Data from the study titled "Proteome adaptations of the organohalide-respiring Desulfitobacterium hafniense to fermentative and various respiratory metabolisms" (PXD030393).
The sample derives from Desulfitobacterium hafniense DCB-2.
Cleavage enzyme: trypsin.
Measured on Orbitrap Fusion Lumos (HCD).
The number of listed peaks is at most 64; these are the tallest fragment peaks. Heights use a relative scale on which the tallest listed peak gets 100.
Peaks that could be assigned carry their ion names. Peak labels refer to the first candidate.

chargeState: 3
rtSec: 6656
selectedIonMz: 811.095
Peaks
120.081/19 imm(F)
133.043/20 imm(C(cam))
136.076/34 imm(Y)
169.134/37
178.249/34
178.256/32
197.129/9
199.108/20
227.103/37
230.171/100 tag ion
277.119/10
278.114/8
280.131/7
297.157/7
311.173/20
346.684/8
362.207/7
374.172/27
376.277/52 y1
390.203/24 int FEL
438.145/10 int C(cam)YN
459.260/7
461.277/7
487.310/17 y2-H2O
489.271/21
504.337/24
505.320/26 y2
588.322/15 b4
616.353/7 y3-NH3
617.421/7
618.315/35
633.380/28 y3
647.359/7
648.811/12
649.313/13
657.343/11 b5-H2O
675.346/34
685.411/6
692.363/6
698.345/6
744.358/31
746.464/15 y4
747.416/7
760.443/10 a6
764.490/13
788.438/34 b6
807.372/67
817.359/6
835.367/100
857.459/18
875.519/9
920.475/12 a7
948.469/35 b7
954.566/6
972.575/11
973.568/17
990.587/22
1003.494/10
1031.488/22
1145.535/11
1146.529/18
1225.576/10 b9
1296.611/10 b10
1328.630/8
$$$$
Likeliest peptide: (tmt)-GTAESIC(cam)YNAFELIQEK(tmt) (confident)
Explained intensity: 37%
Cleavages seen: 9 of 16
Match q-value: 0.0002
Protein match: Small ribosomal subunit protein uS7 (rpsG, B8G1W2)
Measured neutral mass: 2430.263 Da
Residues the ladder does not order: G1-E4, S5-I6, Y8-N9, F11-L13